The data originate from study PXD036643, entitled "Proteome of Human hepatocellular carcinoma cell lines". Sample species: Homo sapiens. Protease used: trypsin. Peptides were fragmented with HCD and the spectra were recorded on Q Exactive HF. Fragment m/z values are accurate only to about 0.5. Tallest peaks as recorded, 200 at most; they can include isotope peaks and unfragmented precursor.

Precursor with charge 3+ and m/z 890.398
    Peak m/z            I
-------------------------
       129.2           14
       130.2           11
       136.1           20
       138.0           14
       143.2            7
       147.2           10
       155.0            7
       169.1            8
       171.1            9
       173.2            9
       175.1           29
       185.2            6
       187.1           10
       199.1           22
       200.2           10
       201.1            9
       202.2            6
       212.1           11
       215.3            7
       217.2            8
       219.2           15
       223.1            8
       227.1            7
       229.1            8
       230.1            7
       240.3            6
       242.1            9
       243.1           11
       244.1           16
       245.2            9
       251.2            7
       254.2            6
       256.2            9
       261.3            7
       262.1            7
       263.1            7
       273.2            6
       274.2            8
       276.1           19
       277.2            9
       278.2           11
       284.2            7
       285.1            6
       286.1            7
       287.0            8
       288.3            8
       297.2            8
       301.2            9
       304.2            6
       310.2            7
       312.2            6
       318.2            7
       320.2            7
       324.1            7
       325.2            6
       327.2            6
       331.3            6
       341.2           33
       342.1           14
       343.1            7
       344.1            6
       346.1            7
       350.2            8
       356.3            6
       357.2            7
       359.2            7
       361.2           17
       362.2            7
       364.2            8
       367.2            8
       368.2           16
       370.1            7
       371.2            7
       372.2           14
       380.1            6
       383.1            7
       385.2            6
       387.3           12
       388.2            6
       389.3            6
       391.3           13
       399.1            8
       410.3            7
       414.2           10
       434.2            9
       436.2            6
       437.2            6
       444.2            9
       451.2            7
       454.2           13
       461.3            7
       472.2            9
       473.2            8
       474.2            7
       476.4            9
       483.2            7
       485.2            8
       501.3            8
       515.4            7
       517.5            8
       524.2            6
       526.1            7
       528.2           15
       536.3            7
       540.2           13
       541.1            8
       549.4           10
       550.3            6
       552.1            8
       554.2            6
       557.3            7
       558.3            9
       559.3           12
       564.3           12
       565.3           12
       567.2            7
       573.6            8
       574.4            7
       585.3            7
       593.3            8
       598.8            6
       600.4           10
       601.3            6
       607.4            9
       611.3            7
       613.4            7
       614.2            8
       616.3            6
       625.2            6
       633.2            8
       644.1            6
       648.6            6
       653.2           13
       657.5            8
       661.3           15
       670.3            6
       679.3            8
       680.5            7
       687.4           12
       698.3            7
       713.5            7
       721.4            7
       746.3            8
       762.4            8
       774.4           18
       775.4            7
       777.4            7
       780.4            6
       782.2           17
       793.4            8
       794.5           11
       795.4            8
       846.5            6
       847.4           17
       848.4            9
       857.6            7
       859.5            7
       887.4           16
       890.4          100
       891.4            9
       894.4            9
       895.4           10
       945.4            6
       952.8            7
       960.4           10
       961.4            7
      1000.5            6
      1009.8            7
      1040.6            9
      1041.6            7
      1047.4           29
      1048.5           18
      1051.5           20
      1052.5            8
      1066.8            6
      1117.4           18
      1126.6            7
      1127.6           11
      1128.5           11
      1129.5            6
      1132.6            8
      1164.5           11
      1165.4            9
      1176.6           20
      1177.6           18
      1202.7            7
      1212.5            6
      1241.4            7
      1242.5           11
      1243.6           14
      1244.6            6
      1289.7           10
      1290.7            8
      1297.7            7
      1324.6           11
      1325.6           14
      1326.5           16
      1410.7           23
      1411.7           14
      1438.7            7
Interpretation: MVHN[Deamidated]GIEYGDM[Oxidation]QLIC[Carbamidomethyl]EAYHLMK
Assignment confidence: 0.98
PTMs: deamidation on N4, oxidation on M11 and carbamidomethylation on C15
Explained intensity: 12%
Bond coverage: 14 of 21
Protein: 6-phosphogluconate dehydrogenase, decarboxylating (PGD, P52209)
Taxon: Homo sapiens
Measured neutral mass: 2668.172 Da
Stretches of unproven order: M1-H3, G9-D10, M11-L13, C15-E16, A17-Y18
Fragment annotation: y1 at 147.2 | y2 at 278.2 | y3 at 391.3 | y4 at 528.2 | y6 at 762.4 | y8 at 1051.5 | y9 at 1164.5 | b3 at 368.2 | b4 at 483.2 | b5 at 540.2 | b6 at 653.2 | b6++ at 327.2 | b7 at 782.2 | b8 at 945.4 | b10 at 1117.4 | b10++ at 559.3 | imm Y at 136.1 | y8 M+1 at 1052.5 | y9 M+1 at 1165.4